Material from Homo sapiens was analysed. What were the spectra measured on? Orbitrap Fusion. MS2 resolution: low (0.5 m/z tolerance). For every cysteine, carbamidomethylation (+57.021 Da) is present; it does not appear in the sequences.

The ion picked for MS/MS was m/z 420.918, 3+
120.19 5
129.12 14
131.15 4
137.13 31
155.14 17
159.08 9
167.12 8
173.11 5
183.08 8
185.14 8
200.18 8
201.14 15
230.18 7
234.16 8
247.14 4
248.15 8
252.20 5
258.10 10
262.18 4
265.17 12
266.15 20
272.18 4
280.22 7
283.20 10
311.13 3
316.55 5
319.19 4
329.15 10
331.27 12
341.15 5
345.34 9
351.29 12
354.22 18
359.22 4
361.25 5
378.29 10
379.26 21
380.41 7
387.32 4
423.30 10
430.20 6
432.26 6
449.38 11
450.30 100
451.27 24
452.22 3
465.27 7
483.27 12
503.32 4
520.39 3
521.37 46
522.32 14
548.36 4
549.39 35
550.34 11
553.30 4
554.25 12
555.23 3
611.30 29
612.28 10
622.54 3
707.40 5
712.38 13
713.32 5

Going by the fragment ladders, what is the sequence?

A precursor at m/z 420.918 with charge 3+ means a neutral mass of 1259.732 Da.

Take water plus a proton (19.018) as the start and read the y series from the C-terminus:
y ion 155.14: +136.12 = an unresolved gap
y ion 283.20: +128.06 = K/Q
y ion 354.22: +71.02 = A
y ion 483.27: +129.05 = E
y ion 554.25: +70.98 = A
y ion 611.30: +57.05 = G
y ion 712.38: +101.08 = T
The gap from the last y ion to the whole peptide (MH+) is 548.36, which corresponds to an unresolved gap

b series, N-terminal end first, starting from the mass of a proton (1.007):
b ion 280.22: +279.21 = an unresolved gap
b ion 379.26: +99.04 = V
b ion 450.30: +71.04 = A
b ion 549.39: +99.09 = V
b ion 707.40: +158.01 = a gap (could be A + S, or G + T, in either order)

Reading, N- to C-terminus: <gap 279.21>VAVTGAEA(K/Q)<gap 136.12> (unresolved stretches are given as masses).

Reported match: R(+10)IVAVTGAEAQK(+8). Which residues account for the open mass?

R(+10)I weighs 279.193, for the gap of 279.21.
K(+8) weighs 136.109, for the gap of 136.12.
The whole peptide comes to 1259.732 Da, against 1259.732 measured.

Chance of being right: 0.99
Peak annotations: y1 (155.14); y2 (283.20); y3 (354.22); y4 (483.27); y5 (554.25); y6 (611.30); y7 (712.38); b2 (280.22); b3 (379.26); b4 (450.30); b5 (549.39); b7 (707.40); y1-H2O (137.13); y2-H2O (265.17); y4-H2O (465.27); b2-H2O (262.18); b3-H2O (361.25); b4-H2O (432.26); b7-H2O++ (345.34); a2 (252.20); a3 (351.29); a5 (521.37); b3 13C (380.41); b4 13C (451.27); b5 13C (550.34); y5 13C (555.23); y6 13C (612.28); y7 13C (713.32)